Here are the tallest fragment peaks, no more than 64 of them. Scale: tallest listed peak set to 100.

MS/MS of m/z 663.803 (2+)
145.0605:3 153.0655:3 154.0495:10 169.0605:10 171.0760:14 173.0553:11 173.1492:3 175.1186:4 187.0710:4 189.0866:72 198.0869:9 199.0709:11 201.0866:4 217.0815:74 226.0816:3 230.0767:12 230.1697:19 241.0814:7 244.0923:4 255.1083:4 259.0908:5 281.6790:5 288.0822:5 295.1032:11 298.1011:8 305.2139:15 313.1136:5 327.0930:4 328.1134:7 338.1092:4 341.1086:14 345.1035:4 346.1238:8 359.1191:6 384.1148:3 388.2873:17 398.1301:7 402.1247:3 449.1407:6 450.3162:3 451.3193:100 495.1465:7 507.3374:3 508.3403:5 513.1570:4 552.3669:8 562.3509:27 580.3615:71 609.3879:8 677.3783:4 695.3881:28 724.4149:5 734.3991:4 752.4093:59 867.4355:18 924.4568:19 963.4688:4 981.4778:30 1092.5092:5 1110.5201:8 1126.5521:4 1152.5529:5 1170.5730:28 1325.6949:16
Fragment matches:
m/z 451.3193: y1 +K(+304.21)
m/z 580.3615: y2 +E
m/z 695.3881: y3 +D
m/z 752.4093: y4 +G
m/z 867.4355: y5 +D
m/z 924.4568: y6 +G
m/z 981.4778: y7 +G
m/z 1110.5201: y8 +E
m/z 217.0815: b2 +SE
m/z 346.1238: b3 +E
m/z 562.3509: y2-H2O
m/z 677.3783: y3-H2O
m/z 734.3991: y4-H2O
m/z 963.4688: y7-H2O
m/z 1092.5092: y8-H2O
m/z 199.0709: b2-H2O
m/z 328.1134: b3-H2O
m/z 189.0866: a2
m/z 145.0605: internal-GD-CO
m/z 169.0605: internal-EG-H2O
m/z 173.0553: internal-GD
m/z 187.0710: internal-EG
m/z 226.0816: internal-EGG-H2O
m/z 230.0767: internal-GGD
m/z 241.0814: internal-EE-H2O
m/z 244.0923: internal-EGG
m/z 259.0908: internal-EE
m/z 288.0822: internal-DGD
m/z 345.1035: internal-GDGD
m/z 359.1191: internal-EGGD
m/z 305.2139: intact tag
Proposed peptide: SEEGGDGDEK(+304.21) [99%]
Chemical formula: C46[13C]7H84N12[15N]2O25
Calculated monoisotopic mass: 1325.5908 Da
Organism: Mus musculus
Stretches of unproven order: S1-E2

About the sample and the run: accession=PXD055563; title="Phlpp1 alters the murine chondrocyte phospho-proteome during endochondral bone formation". The sample was prepared from Mus musculus. Conditions of this sample: material: chondrocytes; extract: total protein (unenriched); fraction: 05. The proteins had been digested by trypsin. The peptides were measured on Orbitrap Fusion Lumos.